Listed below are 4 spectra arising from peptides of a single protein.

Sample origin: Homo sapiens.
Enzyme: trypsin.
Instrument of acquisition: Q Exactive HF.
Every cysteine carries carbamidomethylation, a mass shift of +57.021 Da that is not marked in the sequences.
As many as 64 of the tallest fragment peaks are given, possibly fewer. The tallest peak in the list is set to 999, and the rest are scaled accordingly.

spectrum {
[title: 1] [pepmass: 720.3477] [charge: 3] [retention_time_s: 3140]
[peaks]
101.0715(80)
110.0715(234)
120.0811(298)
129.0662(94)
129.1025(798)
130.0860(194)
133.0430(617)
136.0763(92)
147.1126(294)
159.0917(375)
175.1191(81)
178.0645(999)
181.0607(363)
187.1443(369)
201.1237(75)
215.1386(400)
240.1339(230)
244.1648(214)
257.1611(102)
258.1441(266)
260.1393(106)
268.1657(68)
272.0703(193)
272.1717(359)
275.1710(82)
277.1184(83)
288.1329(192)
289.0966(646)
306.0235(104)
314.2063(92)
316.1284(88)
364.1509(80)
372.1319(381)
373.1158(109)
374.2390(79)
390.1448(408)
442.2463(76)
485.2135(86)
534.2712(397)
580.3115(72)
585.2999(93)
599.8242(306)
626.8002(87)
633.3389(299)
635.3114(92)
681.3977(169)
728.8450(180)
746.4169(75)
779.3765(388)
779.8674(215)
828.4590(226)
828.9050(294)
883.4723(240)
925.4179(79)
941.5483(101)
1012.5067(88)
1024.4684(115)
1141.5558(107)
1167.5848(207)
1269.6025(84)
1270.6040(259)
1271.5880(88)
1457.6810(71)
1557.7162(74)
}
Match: CQTIVTWEEEHLVCVQK, 99%
What each peak is:
y1-H2O: 129.1025
b2: 289.0966
a1: 133.0430
b3: 390.1448
int. TI: 215.1386
y4: 534.2712
y12^2+: 779.3765
b3-H2O: 372.1319
imm W: 159.0917
int. TI-CO: 187.1443
y5: 633.3389
y1: 147.1126
y13^2+: 828.9050
y2-NH3: 258.1441
y10: 1270.6040
y7: 883.4723
imm H: 110.0715
y1-NH3: 130.0860
b2-NH3: 272.0703
int. TW: 288.1329
y11^2+: 728.8450
b3-NH3: 373.1158
y9: 1141.5558
int. TW-CO: 260.1393
y2-H2O: 257.1611
int. TIV: 314.2063
y8: 1012.5067
int. WE: 316.1284
y10-H2O^2+: 626.8002
b4-H2O: 485.2135
y2: 275.1710
imm Q: 101.0715
y3: 374.2390
y7^2+: 442.2463
y6: 746.4169
int. VT: 201.1237
y12: 1557.7162

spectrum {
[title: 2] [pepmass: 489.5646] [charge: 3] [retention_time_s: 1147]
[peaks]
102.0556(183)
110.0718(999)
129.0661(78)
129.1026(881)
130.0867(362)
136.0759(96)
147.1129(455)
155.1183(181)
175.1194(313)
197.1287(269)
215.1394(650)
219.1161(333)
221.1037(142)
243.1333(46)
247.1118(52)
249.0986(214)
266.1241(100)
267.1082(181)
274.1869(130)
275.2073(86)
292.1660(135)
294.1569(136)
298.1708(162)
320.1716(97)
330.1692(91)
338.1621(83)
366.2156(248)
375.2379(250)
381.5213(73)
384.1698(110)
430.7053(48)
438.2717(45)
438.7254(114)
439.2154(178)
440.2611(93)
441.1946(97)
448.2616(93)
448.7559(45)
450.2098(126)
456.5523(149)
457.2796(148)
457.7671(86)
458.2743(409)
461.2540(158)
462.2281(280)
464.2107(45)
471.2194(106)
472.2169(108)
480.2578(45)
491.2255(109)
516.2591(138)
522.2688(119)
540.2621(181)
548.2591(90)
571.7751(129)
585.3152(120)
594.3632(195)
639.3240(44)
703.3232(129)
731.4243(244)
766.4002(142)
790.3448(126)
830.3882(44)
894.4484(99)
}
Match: EIEHQGNHM[Oxidation]TVR, 99%
What each peak is:
imm H: 110.0718
a2: 215.1394
y4-CH4SO: 458.2743
y1: 175.1194
y3: 375.2379
a1: 102.0556
y5-CH4SO^2+: 298.1708
y7-CH4SO: 766.4002
y9-CH4SO^2+: 516.2591
y2: 274.1869
b7-H2O: 790.3448
y4: 522.2688
b4-H2O: 491.2255
y8-NH3^2+: 471.2194
y8-CH4SO: 894.4484
y5^2+: 330.1692
y9^2+: 548.2591
b2: 243.1333
b8-H2O^2+: 464.2107
y7: 830.3882

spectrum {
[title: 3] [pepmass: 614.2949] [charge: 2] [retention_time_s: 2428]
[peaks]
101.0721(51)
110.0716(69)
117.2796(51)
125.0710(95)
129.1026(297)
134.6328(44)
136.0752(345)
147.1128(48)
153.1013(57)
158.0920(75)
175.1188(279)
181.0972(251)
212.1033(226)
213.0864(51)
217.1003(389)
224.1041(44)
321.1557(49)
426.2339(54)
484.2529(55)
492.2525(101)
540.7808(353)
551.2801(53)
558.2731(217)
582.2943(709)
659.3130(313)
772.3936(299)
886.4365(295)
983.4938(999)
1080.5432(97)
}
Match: M[Oxidation]PPNLTGYYR, 99%
What each peak is:
y8: 983.4938
precursor-CH4SO^2+: 582.2943
a2: 217.1003
y9^2+: 540.7808
imm Y: 136.0752
y5: 659.3130
y6: 772.3936
y7: 886.4365
y1: 175.1188
b2-CH4SO: 181.0972
int. PN: 212.1033
y4: 558.2731
y8^2+: 492.2525
y9: 1080.5432
y1-NH3: 158.0920
int. PNLT: 426.2339
y2-NH3: 321.1557

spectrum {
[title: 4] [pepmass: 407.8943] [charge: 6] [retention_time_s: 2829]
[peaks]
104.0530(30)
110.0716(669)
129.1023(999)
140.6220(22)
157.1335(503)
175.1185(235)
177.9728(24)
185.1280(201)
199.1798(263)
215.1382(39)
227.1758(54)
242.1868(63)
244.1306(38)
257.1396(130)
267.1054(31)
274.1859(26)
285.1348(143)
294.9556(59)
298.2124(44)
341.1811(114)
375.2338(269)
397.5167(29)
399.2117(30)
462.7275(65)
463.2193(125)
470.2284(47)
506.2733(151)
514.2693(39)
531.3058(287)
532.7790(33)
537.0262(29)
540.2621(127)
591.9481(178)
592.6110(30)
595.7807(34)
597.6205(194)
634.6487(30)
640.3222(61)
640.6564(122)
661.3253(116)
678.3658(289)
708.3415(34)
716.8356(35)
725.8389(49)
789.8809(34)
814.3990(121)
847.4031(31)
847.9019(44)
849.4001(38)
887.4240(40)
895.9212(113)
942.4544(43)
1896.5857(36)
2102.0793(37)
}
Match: IALLLKPDKEIEHQGNHMTVR, 99%
What each peak is:
imm H: 110.0716
a2: 157.1335
y3: 375.2338
int. LL-CO: 199.1798
y1: 175.1185
b2: 185.1280
y15^3+: 597.6205
y4: 506.2733
y9^2+: 540.2621
y8-NH3^2+: 463.2193
y16^3+ isotope: 640.6564
y7: 814.3990
y11^2+: 661.3253
int. KPD: 341.1811
y15^2+: 895.9212
y8-H2O^2+: 462.7275
int. LK: 242.1868
y16^3+: 640.3222
int. LL: 227.1758
y12^2+: 725.8389
y14^2+ isotope: 847.9019
b3: 298.2124
y8: 942.4544
y15-NH3^2+: 887.4240
int. DK: 244.1306
y12-H2O^2+: 716.8356
y13^2+: 789.8809
y10-H2O^2+: 595.7807
y14^2+: 847.4031
int. EH: 267.1054
imm M: 104.0530
y2: 274.1859

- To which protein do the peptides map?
  Retinol-binding protein 5 (RBP5, P82980).

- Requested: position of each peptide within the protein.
  MPPNLTGYYR (1-10), IALLLKPDKEIEHQGNHMTVR (33-53), EIEHQGNHMTVR (42-53), CQTIVTWEEEHLVCVQK (83-99).

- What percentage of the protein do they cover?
  36% (48 of 135 residues).